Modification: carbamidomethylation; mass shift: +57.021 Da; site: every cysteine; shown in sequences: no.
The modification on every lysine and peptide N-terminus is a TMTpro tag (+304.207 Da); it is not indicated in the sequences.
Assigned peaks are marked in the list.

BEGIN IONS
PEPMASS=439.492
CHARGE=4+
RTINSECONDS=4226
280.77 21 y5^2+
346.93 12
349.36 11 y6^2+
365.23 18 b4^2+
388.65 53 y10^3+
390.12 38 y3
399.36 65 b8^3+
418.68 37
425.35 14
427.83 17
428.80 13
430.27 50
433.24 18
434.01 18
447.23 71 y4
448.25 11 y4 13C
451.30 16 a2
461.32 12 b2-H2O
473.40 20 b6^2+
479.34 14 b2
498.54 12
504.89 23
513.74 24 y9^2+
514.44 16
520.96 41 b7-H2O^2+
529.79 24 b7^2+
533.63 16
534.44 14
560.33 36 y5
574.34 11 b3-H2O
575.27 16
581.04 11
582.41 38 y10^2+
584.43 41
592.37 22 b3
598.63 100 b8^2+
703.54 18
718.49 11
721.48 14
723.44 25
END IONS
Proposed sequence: SSLHESLHIGQSR (confidence 99%)
Modified residues: only the fixed ones
Molecular formula: C68[13C]7H124N22[15N]2O24
Share of listed intensity explained: 62%
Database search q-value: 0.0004
From protein: TATA element modulatory factor (TMF1, P82094)
Residues: 131-143

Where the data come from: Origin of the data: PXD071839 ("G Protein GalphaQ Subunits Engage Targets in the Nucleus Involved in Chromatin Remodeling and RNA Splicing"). The sample material stems from Homo sapiens. Conditions of this sample: strain: HEK293A; material: cells; extract: streptavidin pulldown of biotinylated proteins; multiplexed conditions: Galphaq(Q209L)-TurboID, Galphaq(wild type)-TurboID, TurboID-CaaX control. Proteins were proteolysed with trypsin. Instrument: Orbitrap Fusion, CID. The fragment scans are low resolution (about ±0.5 m/z).